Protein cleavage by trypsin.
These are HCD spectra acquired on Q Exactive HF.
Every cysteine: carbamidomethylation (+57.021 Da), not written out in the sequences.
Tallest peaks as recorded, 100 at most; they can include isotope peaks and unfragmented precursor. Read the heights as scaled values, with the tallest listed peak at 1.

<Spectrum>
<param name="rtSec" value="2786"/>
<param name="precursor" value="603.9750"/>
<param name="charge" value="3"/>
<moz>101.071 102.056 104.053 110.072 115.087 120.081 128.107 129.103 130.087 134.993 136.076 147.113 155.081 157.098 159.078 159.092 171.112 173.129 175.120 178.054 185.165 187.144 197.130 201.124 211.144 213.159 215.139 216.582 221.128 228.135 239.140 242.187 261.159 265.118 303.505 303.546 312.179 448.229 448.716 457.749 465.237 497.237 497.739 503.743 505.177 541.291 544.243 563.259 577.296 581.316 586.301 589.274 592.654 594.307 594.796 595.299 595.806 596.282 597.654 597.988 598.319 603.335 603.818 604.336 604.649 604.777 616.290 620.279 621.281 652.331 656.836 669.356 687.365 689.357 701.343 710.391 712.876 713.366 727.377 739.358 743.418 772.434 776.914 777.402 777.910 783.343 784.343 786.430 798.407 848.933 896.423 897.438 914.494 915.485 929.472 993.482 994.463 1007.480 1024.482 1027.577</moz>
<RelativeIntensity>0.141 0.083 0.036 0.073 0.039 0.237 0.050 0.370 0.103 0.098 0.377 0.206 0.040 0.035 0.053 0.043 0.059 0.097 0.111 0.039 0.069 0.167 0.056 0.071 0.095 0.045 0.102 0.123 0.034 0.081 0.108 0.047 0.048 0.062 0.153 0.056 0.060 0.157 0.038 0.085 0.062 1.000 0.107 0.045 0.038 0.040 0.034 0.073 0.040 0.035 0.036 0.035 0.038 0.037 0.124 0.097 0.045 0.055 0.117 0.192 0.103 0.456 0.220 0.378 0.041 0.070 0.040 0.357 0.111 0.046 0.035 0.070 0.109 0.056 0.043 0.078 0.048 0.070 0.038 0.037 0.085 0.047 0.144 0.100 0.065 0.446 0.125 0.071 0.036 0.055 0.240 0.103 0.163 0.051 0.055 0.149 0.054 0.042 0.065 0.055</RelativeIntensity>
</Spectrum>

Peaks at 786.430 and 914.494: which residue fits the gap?
It works out to 128.064, which fits glutamine (Q) (residue mass 128.059).

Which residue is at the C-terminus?
Arginine [R].

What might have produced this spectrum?
LKAN[+0.9840]GTTVQLYGDSWR (very likely)

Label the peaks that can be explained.
101.071 imm Q
136.076 imm Y
159.092 imm W
175.120 y1+
242.187 b2+
448.229 y3+
448.716 y7++
457.749 b9++
503.743 y8-H2O++
563.259 y4+
620.279 y5+
621.281 y5+ iso1
669.356 b7-H2O+
687.365 b7+
783.343 y6+
784.343 y6+ iso1
786.430 b8+
896.423 y7+
914.494 b9+
1024.482 y8+
1027.577 b10+

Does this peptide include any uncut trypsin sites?
1 missed: after K2.

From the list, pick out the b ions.
b2, b7, b8, b9 and b10.

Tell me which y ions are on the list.
y1, y3, y4, y5, y6, y7 and y8.